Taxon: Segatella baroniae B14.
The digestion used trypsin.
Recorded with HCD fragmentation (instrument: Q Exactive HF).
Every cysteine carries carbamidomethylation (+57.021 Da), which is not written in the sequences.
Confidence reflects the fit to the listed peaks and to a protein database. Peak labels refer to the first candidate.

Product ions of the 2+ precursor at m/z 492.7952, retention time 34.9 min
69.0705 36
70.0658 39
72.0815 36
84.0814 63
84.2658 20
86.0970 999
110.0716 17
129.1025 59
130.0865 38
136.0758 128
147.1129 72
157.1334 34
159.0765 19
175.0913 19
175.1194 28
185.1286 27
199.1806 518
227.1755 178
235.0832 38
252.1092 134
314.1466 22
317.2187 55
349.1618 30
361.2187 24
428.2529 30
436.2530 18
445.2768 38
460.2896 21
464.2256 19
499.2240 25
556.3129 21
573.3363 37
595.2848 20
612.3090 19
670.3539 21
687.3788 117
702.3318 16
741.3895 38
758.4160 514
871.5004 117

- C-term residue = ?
  K, that is, lysine.

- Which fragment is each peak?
  147.1129 is y1; 317.2187 is y3; 445.2768 is y4; 573.3363 is y5; 687.3788 is y6; 758.4160 is y7; 871.5004 is y8; 436.2530 is y8++; 227.1755 is b2; 129.1025 is y1-H2O; 130.0865 is y1-NH3; 428.2529 is y4-NH3; 556.3129 is y5-NH3; 670.3539 is y6-NH3; 741.3895 is y7-NH3; 199.1806 is a2; 157.1334 is internal-LA-CO; 185.1286 is internal-LA; 314.1466 is internal-ANQ; 84.0814 is immonium K-NH3; 86.0970 is immonium L/I

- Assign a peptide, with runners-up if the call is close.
  ILANQQGIK
Reliability: confident, 99%

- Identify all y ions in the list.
  y1, y3, y4, y5, y6, y7 and y8.

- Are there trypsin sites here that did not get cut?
  Count: 0.